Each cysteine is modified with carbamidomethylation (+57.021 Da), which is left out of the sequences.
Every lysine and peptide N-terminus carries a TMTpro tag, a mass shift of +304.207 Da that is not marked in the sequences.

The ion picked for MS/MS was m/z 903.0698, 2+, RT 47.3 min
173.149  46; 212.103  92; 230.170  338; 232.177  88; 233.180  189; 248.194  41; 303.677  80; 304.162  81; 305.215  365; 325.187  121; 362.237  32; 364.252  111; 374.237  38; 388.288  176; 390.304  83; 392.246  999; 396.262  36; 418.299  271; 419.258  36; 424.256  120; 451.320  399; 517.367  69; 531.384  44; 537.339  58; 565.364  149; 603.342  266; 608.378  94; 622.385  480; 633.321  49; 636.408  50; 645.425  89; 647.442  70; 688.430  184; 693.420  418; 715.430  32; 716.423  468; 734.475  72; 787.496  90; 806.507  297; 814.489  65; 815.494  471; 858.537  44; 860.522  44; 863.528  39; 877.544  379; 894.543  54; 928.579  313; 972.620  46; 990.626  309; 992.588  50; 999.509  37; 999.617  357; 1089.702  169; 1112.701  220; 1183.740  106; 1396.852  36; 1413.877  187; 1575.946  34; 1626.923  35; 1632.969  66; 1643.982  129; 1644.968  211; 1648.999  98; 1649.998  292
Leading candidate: SPNIVIALAGNK (confidence 0.90)
Mods: only the fixed ones | Monoisotopic mass: 1804.1068 Da | Error: +10.1 ppm | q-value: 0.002 | Source protein: Ras-related protein Rab-5C (RAB5C, P51148) | Location: 124-135 | Species: Homo sapiens | Precursor neutral mass: 1804.125 Da | Peptide ends: one end was not made by the enzyme | Order not shown by the fragments: P2-N3
Interpreted peaks: 451.320 is y(1), 565.364 is y(2), 622.385 is y(3), 693.420 is y(4), 806.507 is y(5), 877.544 is y(6), 990.626 is y(7), 1089.702 is y(8), 1413.877 is y(11), 392.246 is b(1), 603.342 is b(3), 716.423 is b(4), 815.494 is b(5), 928.579 is b(6), 999.617 is b(7), 1112.701 is b(8), 1183.740 is b(9), 860.522 is y(6)-NH3, 1396.852 is y(11)-NH3, 364.252 is a(1), 688.430 is a(4), 787.496 is a(5), 894.543 is precursor-NH3 2+, 212.103 is internal-PN, 325.187 is internal-PNI, 424.256 is internal-PNIV, 537.339 is internal-PNIVI, 608.378 is internal-PNIVIA, 305.215 is whole tag

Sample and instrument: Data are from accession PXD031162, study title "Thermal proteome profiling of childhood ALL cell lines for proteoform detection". The material is from Homo sapiens. Sample details: material: cells; health: childhood B cell precursor acute lymphoblastic leukemia; extract: soluble protein after heat treatment; fraction: 56. The proteins had been digested by trypsin. Data were collected with HCD fragmentation on Q Exactive HF.